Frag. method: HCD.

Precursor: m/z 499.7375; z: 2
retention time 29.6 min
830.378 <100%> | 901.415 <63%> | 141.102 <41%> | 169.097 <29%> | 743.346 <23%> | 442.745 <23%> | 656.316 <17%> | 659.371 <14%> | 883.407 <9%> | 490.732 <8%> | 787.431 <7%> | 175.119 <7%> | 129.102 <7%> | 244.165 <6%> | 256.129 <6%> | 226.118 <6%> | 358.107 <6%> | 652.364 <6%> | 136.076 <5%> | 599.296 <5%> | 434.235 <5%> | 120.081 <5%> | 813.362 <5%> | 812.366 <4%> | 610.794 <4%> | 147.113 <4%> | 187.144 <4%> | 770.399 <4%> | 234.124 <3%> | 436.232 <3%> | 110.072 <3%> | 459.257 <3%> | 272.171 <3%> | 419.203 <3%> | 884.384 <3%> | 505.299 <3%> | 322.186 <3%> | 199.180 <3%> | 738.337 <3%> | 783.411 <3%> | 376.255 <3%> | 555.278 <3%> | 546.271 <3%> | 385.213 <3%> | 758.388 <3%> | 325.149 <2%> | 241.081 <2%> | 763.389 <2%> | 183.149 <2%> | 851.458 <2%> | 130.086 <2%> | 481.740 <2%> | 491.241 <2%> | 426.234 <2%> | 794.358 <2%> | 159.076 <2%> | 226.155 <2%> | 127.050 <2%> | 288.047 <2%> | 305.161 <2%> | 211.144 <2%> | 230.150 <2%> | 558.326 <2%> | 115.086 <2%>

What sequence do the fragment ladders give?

Neutral precursor mass: 997.460 Da, from m/z 499.7375 at charge 2+.

y ladder as read from the C-terminus, with water plus a proton (19.018) as the base:
y1 175.119: +156.101 = R
y2 322.186: +147.067 = F
y3 436.232: +114.046 = N
y4 599.296: +163.064 = Y
y5 656.316: +57.020 = G
y6 743.346: +87.030 = S
y7 830.378: +87.032 = S
y8 901.415: +71.037 = A
Subtract the last y ion from the whole peptide (MH+): 97.05 = P

The b ladder begins at 1.007 (a proton) and is read from the N-terminus:
b2 169.097: +168.090 = perhaps A + P (order unknown)
b3 256.129: +87.032 = S

The peptide comes out as PASSGYNFR, calculated mass 997.462 Da.

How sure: secure
Ion assignments: 175.119 (y1); 322.186 (y2); 436.232 (y3); 599.296 (y4); 656.316 (y5); 743.346 (y6); 830.378 (y7); 901.415 (y8); 169.097 (b2); 256.129 (b3); 305.161 (y2-17); 419.203 (y3-17); 812.366 (y7-18); 883.407 (y8-18); 884.384 (y8-17); 325.149 (b4-18); 141.102 (a2); 490.732 (prec-18^2+); 159.076 (internal AS); 120.081 (imm. F); 136.076 (imm. Y)